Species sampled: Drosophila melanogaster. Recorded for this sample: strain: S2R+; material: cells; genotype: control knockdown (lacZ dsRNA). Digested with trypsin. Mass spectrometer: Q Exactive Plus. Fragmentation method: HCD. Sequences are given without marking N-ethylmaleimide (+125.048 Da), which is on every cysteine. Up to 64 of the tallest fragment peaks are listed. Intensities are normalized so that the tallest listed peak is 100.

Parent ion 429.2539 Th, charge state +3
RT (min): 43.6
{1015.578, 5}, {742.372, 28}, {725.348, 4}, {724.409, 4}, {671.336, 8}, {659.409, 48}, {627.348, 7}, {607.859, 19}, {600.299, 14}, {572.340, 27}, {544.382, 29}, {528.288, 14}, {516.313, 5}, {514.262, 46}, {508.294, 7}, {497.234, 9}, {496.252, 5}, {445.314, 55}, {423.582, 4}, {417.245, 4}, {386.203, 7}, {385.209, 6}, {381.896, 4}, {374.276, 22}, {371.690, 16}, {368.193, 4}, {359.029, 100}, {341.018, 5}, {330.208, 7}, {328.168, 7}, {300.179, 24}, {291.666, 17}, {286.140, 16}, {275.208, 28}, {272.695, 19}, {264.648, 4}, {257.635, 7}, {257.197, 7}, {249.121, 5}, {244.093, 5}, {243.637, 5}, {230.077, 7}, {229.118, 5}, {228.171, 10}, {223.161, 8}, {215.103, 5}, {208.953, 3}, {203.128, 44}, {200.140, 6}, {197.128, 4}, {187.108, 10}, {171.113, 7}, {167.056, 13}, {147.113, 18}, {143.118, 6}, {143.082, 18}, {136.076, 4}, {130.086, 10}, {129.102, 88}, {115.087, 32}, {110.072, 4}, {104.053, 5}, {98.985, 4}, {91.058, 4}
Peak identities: 147.113 -> y(1); 275.208 -> y(2); 374.276 -> y(3); 445.314 -> y(4); 223.161 -> y(4)^2; 544.382 -> y(5); 272.695 -> y(5)^2; 659.409 -> y(6); 330.208 -> y(6)^2; 1015.578 -> y(9); 508.294 -> y(9)^2; 572.340 -> y(10)^2; 381.896 -> y(10)^3; 607.859 -> y(11)^2; 143.082 -> b(2); 386.203 -> b(4); 514.262 -> b(5); 257.635 -> b(5)^2; 627.348 -> b(6); 742.372 -> b(7); 371.690 -> b(7)^2; 129.102 -> y(1)-18; 130.086 -> y(1)-17; 257.197 -> y(2)-18; 368.193 -> b(4)-18; 496.252 -> b(5)-18; 497.234 -> b(5)-17; 249.121 -> b(5)-17^2; 725.348 -> b(7)-17; 115.087 -> a(2); 423.582 -> p-17^3; 143.118 -> int(VA-28); 171.113 -> int(VA); 187.108 -> int(DV-28); 200.140 -> int(AK); 215.103 -> int(DV); 228.171 -> int(VK); 229.118 -> int(ID); 244.093 -> int(DQ); 286.140 -> int(DVA); 385.209 -> int(DVAV)
Possible peptides:
- AAKDQIDVAVKK (99%)
Modified residues: none
Chemical formula: C56H100N16O18
Theoretical neutral mass: 1284.7402 Da
Share of listed intensity explained: 69%
Measured neutral mass: 1284.740 Da